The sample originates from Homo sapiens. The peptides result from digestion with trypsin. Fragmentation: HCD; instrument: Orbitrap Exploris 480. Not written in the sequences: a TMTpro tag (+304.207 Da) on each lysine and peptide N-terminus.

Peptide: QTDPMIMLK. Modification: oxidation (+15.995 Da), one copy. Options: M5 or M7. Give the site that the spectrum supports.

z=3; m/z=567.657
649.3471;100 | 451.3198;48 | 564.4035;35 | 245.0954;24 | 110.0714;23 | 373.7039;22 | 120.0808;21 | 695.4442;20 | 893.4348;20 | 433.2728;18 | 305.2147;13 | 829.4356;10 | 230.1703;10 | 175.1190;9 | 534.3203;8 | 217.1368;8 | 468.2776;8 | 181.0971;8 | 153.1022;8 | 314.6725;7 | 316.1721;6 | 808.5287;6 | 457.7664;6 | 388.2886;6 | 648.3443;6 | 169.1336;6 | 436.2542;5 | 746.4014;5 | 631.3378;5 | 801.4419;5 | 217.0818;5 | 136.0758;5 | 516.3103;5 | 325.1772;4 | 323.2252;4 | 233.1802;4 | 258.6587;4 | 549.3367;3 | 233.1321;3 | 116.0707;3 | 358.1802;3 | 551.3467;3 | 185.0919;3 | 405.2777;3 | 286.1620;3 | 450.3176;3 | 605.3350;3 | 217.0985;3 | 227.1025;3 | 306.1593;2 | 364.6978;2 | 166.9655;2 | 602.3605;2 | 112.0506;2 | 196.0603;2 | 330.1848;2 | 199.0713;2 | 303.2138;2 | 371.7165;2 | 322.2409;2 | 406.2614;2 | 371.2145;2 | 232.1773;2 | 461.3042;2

There is a fit between y3 at 695.4442, y4 at 808.5287 and b5 at 893.4348 and M5, and none between y3 at 695.4442, y4 at 808.5287 and b5 at 893.4348 and M7. M5 is the modified position, so the peptide reads QTDPM[Oxidation]IMLK.

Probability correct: 99%
Peak annotations: 199.0713: internal-TD-18, 217.0818: internal-TD, 217.0985: internal-PM[Oxidation]-28, 245.0954: internal-PM[Oxidation], 305.2147: intact tag, 358.1802: internal-PM[Oxidation]I, 405.2777: a1, 433.2728: b1, 451.3198: y1, 516.3103: b2-18, 534.3203: b2, 564.4035: y2, 631.3378: b3-18, 649.3471: b3, 695.4442: y3, 746.4014: b4, 808.5287: y4, 829.4356: b5-64, 893.4348: b5